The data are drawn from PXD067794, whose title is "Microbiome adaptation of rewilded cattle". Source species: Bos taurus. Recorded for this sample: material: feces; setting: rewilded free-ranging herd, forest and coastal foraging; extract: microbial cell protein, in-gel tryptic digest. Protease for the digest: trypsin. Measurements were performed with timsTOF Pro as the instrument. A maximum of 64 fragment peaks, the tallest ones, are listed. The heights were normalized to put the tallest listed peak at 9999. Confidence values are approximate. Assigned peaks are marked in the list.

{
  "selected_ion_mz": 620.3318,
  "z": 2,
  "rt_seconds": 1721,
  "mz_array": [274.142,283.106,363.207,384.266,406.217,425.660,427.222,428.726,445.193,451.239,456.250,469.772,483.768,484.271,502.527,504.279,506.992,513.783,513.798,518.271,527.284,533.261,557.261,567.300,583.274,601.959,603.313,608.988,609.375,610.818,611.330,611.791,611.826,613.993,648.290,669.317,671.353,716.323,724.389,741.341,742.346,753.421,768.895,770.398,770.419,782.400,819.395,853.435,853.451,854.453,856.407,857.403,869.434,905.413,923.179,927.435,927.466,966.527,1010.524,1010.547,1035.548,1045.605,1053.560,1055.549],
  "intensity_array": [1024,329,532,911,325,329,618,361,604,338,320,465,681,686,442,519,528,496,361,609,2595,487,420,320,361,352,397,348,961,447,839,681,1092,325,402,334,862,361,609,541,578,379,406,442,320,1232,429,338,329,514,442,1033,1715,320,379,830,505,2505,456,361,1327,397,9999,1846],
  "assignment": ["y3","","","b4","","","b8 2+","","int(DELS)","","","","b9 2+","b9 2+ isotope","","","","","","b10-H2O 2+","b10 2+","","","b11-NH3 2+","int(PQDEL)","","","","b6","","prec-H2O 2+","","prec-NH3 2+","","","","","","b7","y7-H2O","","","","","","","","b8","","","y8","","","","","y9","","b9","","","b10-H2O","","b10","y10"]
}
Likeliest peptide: ALKAPQDELSPA 99%
PTMs: none
Chemical formula: C54H90N14O19
Calculated mass: 1238.6507 Da
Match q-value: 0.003
Taxon: Bos taurus
Measured neutral mass: 1238.649 Da
Specificity: one end was not made by the enzyme
Order taken from the database: A1-L2, P5-Q6, P11-A12